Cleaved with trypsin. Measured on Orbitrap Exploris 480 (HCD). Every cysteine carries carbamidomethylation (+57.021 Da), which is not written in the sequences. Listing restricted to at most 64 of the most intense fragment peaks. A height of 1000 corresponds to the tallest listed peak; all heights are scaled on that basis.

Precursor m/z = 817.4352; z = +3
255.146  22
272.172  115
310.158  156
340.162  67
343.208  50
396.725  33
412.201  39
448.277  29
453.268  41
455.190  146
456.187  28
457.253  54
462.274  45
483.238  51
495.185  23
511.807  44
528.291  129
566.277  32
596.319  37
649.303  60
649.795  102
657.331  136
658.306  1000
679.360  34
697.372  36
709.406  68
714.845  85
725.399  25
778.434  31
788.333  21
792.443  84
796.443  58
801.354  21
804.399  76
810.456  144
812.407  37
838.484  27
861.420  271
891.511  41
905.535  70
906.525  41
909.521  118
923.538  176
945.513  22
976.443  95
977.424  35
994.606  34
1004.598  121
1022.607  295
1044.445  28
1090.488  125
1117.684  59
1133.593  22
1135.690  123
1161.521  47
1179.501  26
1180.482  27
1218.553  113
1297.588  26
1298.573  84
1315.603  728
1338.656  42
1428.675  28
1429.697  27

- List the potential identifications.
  {"IIAGK(+226.08)TLVIPGANDGFEANAPR": "90%"}

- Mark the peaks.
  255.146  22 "y(2)-NH3"
272.172  115 "y(2)"
310.158  156 "unassigned"
340.162  67 "internal PGAN"
343.208  50 "y(3)"
396.725  33 "b(6)-H2O 2+"
412.201  39 "internal GK(+226.08)"
448.277  29 "unassigned"
453.268  41 "b(7)-H2O 2+"
455.190  146 "internal PGAND"
456.187  28 "unassigned"
457.253  54 "y(4)"
462.274  45 "b(7) 2+"
483.238  51 "internal AGK(+226.08)"
495.185  23 "unassigned"
511.807  44 "b(8) 2+"
528.291  129 "y(5)"
566.277  32 "unassigned"
596.319  37 "internal IAGK(+226.08)"
649.303  60 "y(13)-H2O 2+"
649.795  102 "y(13)-NH3 2+"
657.331  136 "y(6)"
658.306  1000 "y(13) 2+"
679.360  34 "unassigned"
697.372  36 "unassigned"
709.406  68 "b(5)"
714.845  85 "y(14) 2+"
725.399  25 "unassigned"
778.434  31 "unassigned"
788.333  21 "unassigned"
792.443  84 "b(6)-H2O"
796.443  58 "unassigned"
801.354  21 "unassigned"
804.399  76 "y(7)"
810.456  144 "b(6)"
812.407  37 "y(16)-NH3 2+"
838.484  27 "unassigned"
861.420  271 "y(8)"
891.511  41 "unassigned"
905.535  70 "b(7)-H2O"
906.525  41 "unassigned"
909.521  118 "unassigned"
923.538  176 "b(7)"
945.513  22 "unassigned"
976.443  95 "y(9)"
977.424  35 "unassigned"
994.606  34 "a(8)"
1004.598  121 "b(8)-H2O"
1022.607  295 "b(8)"
1044.445  28 "unassigned"
1090.488  125 "y(10)"
1117.684  59 "b(9)-H2O"
1133.593  22 "unassigned"
1135.690  123 "b(9)"
1161.521  47 "y(11)"
1179.501  26 "unassigned"
1180.482  27 "unassigned"
1218.553  113 "y(12)"
1297.588  26 "y(13)-H2O"
1298.573  84 "y(13)-NH3"
1315.603  728 "y(13)"
1338.656  42 "unassigned"
1428.675  28 "y(14)"
1429.697  27 "unassigned"

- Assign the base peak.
  m/z 658.306 is y(13) 2+: the last 13 residues (PGANDGFEANAPR), charge 2+.

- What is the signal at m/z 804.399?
  The ion y(7) gives the peak at m/z 804.399; it corresponds to the last 7 residues (FEANAPR), charge 1+.